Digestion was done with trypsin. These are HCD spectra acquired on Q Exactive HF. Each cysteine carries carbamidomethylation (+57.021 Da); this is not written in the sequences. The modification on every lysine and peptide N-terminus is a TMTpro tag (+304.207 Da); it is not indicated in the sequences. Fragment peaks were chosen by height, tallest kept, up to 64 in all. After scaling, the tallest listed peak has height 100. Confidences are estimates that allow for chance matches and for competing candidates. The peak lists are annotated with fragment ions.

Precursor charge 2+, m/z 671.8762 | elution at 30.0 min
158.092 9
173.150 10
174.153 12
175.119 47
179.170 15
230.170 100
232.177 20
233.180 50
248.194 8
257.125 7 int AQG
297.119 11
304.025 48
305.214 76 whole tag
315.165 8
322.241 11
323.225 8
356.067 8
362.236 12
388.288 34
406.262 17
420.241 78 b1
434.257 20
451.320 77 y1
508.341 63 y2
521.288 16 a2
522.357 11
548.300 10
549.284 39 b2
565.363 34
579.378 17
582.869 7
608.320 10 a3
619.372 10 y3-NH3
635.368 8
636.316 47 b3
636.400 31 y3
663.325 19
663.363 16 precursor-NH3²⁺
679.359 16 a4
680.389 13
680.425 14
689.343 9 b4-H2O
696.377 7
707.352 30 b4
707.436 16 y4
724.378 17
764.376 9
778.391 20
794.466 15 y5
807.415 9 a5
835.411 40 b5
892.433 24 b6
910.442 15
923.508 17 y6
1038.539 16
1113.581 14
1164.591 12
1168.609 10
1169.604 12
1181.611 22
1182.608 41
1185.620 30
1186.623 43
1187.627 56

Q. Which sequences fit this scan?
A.
1. DESAQGK, 99%

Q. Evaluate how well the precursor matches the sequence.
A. The theoretical value, m/z 671.8765, yields a relative error of -0.5 ppm.

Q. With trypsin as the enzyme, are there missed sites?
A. No.

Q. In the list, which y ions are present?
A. y1, y2, y3, y4, y5 and y6.

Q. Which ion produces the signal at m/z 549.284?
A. The m/z 549.284 peak is b2, meaning the first 2 residues (DE), charge 1+.